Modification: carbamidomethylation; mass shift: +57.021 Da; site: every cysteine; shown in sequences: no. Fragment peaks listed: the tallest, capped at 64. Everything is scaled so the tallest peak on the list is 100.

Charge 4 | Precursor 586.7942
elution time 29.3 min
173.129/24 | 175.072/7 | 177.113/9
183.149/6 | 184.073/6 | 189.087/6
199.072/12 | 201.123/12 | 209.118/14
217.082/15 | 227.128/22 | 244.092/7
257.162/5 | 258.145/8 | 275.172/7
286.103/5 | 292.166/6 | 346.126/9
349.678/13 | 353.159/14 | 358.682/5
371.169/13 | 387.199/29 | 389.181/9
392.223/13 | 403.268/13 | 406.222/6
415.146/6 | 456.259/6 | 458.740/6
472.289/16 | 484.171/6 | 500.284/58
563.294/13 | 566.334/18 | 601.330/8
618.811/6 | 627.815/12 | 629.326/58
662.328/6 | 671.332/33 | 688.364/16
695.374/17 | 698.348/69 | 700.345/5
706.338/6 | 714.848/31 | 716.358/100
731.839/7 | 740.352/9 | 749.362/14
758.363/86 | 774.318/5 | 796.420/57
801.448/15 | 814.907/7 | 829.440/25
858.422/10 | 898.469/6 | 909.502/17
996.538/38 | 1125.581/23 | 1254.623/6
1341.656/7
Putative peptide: RETIESLSSSEESITEYKQK [high]
Theoretical neutral mass: 2343.1442 Da
Precursor mass error: +1.5 ppm
Protein match: Beta-casein (CSN2, P05814)
Location: 16-35
Species: Homo sapiens
Precursor neutral mass: 2343.148 Da
Identified fragments:
internal SL-CO	173.129
internal SS	175.072
internal ES-CO	189.087
internal ES-H2O	199.072
internal SL	201.123
internal ES	217.082
y2-H2O	257.162
y2-NH3	258.145
y2	275.172
internal YK	292.166
internal SEE	346.126
b6-H2O++	349.678
b6++	358.682
b3	387.199
y3	403.268
b7-H2O++	406.222
b8++	458.740
a4	472.289
b4	500.284
y9++	563.294
y4	566.334
a5	601.330
y10-H2O++	618.811
y10++	627.815
b5	629.326
y11-H2O++	662.328
y11++	671.332
a6	688.364
y5	695.374
b6-H2O	698.348
y12-NH3++	706.338
y12++	714.848
b6	716.358
y13-H2O++	749.362
y13++	758.363
y6	796.420
a7	801.448
y14++	814.907
b7	829.440
y15++	858.422
b8-H2O	898.469
y7	909.502
y8	996.538
y9	1125.581
y10	1254.623
y11	1341.656

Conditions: The biological material was derived from Homo sapiens. Recorded for this sample: material: breast milk. Precursor fragmentation: HCD.